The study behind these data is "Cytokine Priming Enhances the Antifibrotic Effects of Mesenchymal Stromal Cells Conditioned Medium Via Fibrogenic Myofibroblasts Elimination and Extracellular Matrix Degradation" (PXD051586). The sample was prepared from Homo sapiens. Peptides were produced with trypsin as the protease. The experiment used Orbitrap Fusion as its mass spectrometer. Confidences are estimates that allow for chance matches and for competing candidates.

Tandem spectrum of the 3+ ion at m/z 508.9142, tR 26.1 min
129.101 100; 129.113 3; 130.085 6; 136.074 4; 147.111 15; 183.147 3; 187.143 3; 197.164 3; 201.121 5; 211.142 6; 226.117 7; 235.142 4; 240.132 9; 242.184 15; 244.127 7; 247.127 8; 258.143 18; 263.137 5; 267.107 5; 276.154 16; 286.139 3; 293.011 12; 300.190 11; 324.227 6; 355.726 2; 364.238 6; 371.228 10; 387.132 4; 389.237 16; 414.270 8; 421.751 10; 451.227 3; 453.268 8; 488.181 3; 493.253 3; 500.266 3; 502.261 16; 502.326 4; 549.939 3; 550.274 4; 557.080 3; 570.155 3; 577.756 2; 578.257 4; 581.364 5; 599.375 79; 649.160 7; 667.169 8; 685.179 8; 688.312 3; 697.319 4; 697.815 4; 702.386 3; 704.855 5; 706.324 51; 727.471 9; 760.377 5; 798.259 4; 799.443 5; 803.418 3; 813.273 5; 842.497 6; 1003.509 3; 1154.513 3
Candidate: LKEC[Trioxidation]C[Carboxymethyl]DKPLLEK
Conf.: fairly high
Modifications: trioxidation on C4 and carboxymethylation on C5 | Molecular formula: C63H109N15O24S2 | Precursor error: -0.2 ppm | Matched intensity: 75% | Bond coverage: 11 of 11 | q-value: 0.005 | Protein's organism: Bos taurus
What each peak is:
129.101  y1-H2O
130.085  y1-NH3
147.111  y1
183.147  int. PL-CO
211.142  int. PL
242.184  b2
244.127  int. DK
258.143  y2-H2O
276.154  y2
300.190  y5(2+)
324.227  int. PLL
355.726  y6-NH3(2+)
364.238  y6(2+)
371.228  b3
389.237  y3
421.751  y7(2+)
453.268  int. PLLE
493.253  y8-H2O(2+)
502.261  y8(2+)
502.326  y4
557.080  int. EC[Trioxidation]C[Carboxymethyl]D
570.155  int. KEC[Trioxidation]C[Carboxymethyl]
577.756  y9(2+)
581.364  y5-H2O
599.375  y5
697.319  y11-H2O(2+)
697.815  y11-NH3(2+)
706.324  y11(2+)
727.471  y6
798.259  b6
842.497  y7
1003.509  y8
1154.513  y9